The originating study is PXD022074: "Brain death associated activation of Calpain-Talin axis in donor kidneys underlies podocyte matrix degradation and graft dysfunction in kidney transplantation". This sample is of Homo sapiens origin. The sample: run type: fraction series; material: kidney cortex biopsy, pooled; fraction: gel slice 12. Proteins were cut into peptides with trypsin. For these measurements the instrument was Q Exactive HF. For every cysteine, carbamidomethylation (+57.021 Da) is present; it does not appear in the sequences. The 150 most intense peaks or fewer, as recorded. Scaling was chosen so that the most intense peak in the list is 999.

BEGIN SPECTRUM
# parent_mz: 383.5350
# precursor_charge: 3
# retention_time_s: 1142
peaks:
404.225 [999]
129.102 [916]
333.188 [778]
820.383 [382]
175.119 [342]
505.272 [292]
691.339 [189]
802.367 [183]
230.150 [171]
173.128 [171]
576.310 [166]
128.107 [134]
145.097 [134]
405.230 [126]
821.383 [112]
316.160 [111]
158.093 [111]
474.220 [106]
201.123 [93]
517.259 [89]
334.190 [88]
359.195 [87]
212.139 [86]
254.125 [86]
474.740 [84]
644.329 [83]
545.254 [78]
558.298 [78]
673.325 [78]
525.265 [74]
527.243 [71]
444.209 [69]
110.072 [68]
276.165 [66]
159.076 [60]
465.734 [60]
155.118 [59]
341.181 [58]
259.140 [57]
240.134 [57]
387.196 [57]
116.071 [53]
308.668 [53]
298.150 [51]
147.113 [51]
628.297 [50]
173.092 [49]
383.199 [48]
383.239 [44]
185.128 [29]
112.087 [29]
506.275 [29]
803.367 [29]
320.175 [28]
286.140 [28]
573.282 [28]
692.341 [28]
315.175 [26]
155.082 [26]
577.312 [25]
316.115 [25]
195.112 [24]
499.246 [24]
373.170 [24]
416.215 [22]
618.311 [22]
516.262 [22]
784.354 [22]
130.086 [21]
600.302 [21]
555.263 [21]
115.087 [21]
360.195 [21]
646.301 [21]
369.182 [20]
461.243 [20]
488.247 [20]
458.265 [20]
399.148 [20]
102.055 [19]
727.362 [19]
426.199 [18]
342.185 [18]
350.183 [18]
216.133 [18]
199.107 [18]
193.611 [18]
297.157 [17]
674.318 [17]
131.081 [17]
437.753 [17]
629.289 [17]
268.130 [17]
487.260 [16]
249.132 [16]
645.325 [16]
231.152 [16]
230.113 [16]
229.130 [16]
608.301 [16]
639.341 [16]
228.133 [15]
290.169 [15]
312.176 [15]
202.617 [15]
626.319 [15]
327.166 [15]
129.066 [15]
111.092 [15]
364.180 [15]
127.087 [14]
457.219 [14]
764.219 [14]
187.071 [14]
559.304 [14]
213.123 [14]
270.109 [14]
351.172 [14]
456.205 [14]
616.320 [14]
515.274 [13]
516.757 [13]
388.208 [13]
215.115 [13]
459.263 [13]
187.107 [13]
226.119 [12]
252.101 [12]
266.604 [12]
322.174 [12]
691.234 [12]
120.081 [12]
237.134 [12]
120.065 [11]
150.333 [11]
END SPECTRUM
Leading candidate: VTKEDATAGTR, very strong
Mods: none | Molecular formula: C46H81N15O19 | Mass error: -0.1 ppm | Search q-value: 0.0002 | Source protein: Dihydropyrimidinase (DPYS, Q14117) | Location: 504-514 | Protein's organism: Homo sapiens | Residues whose order the peaks leave open: none
Matched peaks: y1+ 175.119; y2+ 276.165; y3+ 333.188; y4+ 404.225; y4++ 202.617; y5+ 505.272; y6+ 576.310; y7+ 691.339; y8+ 820.383; y9++ 474.740; y10++ 525.265; b2+ 201.123; b4+ 458.265; b5+ 573.282; b6+ 644.329; y1-NH3+ 158.093; y2-NH3+ 259.140; y3-H2O+ 315.175; y3-NH3+ 316.160; y4-NH3+ 387.196; y4-H2O++ 193.611; y5-H2O+ 487.260; y5-NH3+ 488.247; y6-H2O+ 558.298; y7-H2O+ 673.325; y8-H2O+ 802.367; y9-H2O++ 465.734; y10-H2O++ 516.262; b6-H2O+ 626.319; b7-H2O+ 727.362; b7-H2O++ 364.180; a2+ 173.128; int(AG) 129.066; int(GT-CO) 131.081; int(AT-CO) 145.097; int(AT-H2O) 155.082; int(GT) 159.076; int(AT) 173.092; int(DA) 187.071; int(TK-H2O) 212.139; int(TAG) 230.113; int(TK) 230.150; int(EDA) 316.115; int(TKE-H2O) 341.181; int(TKE) 359.195; int(KED) 373.170; int(KEDA) 444.209; int(TKED) 474.220; imm E 102.055; imm R-NH3 112.087; int(TK) iso1 231.152; y3+ iso1 334.190; int(TKE-H2O) iso1 342.185; int(TKE) iso1 360.195; y4+ iso1 405.230; y5+ iso1 506.275; y6-H2O+ iso1 559.304; y6+ iso1 577.312; y7+ iso1 692.341; y8-H2O+ iso1 803.367; y8+ iso1 821.383